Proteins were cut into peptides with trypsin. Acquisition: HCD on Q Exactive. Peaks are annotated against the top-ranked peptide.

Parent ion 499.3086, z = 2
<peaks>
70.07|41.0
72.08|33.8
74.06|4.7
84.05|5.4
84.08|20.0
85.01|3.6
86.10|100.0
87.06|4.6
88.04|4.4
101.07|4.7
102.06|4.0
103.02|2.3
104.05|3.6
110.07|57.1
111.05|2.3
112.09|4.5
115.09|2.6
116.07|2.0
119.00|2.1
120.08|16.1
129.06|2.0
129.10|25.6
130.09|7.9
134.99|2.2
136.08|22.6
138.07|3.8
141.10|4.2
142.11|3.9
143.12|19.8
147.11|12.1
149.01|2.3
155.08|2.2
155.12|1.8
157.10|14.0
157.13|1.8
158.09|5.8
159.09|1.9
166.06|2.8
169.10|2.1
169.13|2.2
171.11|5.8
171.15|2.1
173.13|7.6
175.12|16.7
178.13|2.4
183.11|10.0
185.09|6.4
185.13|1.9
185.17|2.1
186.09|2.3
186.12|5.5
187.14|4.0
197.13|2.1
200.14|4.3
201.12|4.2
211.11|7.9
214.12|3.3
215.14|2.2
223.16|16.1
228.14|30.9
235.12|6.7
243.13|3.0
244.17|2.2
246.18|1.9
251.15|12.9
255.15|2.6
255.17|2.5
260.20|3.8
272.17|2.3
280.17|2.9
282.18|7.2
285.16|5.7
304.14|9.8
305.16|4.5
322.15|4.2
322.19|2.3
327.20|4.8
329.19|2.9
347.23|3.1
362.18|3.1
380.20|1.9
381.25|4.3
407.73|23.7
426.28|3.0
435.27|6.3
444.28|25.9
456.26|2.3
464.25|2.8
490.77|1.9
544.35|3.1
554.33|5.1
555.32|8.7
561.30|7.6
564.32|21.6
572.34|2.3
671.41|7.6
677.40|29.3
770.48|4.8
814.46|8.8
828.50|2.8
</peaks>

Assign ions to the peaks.
y1: 147.11
y2: 260.20
y3: 347.23
y4: 444.28
y5: 572.34
y6: 671.41
y7: 770.48
b2: 228.14
b3: 327.20
b5: 554.33
y1-H2O: 129.10
y1-NH3: 130.09
y5-NH3: 555.32
b2-NH3: 211.11
a2: 200.14
immonium P: 70.07
immonium V: 72.08
immonium Q-NH3: 84.05
immonium K-NH3: 84.08
immonium L/I: 86.10
immonium N: 87.06
immonium Q: 101.07

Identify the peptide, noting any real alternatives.
LNVVQPSLK (confidence 99%)
Likely also present: SPHLEIFR/2 at m/z 499.78, with y1 175.12, b2 185.09, b3 322.15, y2 322.19, y3 435.27, y4 564.32, y5 677.40, y6 814.46